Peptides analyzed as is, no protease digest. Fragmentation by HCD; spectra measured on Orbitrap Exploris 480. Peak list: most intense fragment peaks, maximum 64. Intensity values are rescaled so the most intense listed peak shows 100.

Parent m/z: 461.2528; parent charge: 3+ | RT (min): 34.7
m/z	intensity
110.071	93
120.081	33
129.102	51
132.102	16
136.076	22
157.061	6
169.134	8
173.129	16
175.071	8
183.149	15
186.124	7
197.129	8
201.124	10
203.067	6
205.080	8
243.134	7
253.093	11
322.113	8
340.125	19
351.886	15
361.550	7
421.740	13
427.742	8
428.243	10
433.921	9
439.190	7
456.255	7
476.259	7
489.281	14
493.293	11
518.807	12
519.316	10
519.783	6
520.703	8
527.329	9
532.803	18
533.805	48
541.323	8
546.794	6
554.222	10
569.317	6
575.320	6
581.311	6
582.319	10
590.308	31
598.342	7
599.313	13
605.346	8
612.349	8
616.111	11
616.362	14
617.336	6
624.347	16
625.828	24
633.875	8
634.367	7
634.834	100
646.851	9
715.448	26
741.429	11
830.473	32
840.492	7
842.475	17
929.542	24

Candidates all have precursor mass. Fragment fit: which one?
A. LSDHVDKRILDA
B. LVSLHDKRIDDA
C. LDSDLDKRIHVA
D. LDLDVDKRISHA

LSDHVDKRILDA, option A. Count of matched b and y ions: 9 for A, 3 for B, 3 for C and 2 for D.

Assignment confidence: secure
Matched peaks: y2 +DA at 205.080; y6 at 715.448; y7 +D at 830.473; y8 +V at 929.542; y9 2+ +H at 533.805; y11 2+ +SD at 634.834; b2 +LS at 201.124; b8 2+ at 476.259; b11 2+ +ILD at 646.851; y11-H2O 2+ at 625.828; a2 at 173.129; SD-CO internal at 175.071; SD internal at 203.067; DH internal at 253.093; SDH-H2O internal at 322.113; SDH internal at 340.125; H immonium at 110.071